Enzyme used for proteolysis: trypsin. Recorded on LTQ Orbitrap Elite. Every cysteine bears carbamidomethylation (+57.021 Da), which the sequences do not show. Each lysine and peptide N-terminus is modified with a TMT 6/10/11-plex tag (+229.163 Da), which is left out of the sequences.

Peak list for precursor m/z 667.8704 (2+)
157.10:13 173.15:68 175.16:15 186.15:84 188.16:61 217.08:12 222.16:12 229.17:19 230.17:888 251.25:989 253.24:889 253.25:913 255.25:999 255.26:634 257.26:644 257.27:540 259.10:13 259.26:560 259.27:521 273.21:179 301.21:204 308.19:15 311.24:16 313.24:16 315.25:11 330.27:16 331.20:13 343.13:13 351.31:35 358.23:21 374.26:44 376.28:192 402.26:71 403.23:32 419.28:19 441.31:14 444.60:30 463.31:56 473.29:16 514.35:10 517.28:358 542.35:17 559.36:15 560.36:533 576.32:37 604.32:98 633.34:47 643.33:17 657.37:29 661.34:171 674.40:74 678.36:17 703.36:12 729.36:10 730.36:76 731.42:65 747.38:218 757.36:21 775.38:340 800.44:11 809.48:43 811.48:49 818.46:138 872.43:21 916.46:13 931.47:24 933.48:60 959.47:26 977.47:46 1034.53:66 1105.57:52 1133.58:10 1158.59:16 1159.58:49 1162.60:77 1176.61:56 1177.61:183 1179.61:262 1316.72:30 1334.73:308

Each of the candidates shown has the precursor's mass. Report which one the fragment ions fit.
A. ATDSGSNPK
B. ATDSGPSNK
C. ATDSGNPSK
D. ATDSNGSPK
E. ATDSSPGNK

The answer is C. b and y ions matched in the spectrum: 12 for A, 12 for B, 16 for C, 12 for D and 10 for E.

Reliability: almost certain
Fragment matches:
230.17: whole tag
560.36: y3
517.28: b3
775.38: b6
1334.73: parent
747.38: a6
301.21: b1
376.28: y1
273.21: a1
661.34: b5
818.46: y6
604.32: b4
674.40: y4
402.26: b2
1034.53: y8
731.42: y5
933.48: y7
463.31: y2
633.34: a5
374.26: a2
576.32: a4
657.37: y4-NH3
959.47: b8
931.47: a8
757.36: b6-H2O
872.43: b7
542.35: y3-H2O
643.33: b5-H2O
259.10: SGN internal
916.46: y7-NH3
800.44: y6-H2O